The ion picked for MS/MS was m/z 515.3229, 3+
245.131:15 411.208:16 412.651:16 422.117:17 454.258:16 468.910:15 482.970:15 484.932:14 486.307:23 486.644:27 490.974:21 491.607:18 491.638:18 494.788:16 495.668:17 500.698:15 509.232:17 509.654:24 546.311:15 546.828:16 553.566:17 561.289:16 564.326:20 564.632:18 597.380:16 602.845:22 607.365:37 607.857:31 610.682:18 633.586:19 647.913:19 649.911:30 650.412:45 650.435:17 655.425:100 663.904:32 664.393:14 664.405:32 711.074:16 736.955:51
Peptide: AYVARLSARPKIKA [0.90]
Chemical formula: C70H122N22O17 | Theoretical neutral mass: 1542.9358 Da | Precursor error: +7.1 ppm | Bonds covered: 5 of 13 | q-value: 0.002 | Residues the ladder does not order: V3-R9, P10-K11, K13-A14
Peak labels:
| m/z | ion |
|---|---|
| 655.425 | y12++ |
| 736.955 | y13++ |
| 491.638 | y13+++ |
| 494.788 | b9++ |
| 607.365 | b11++ |
| 663.904 | b12++ |
| 597.380 | y11-NH3++ |
| 664.405 | b12++ 13C |

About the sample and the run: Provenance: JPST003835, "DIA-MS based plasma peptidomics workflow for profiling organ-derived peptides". The sample was prepared from Mus musculus. Recorded for this sample: material: liver; extract: endogenous peptide extract. The experiment did not involve protease digestion of the sample. Tandem mass spectra were obtained on timsTOF HT.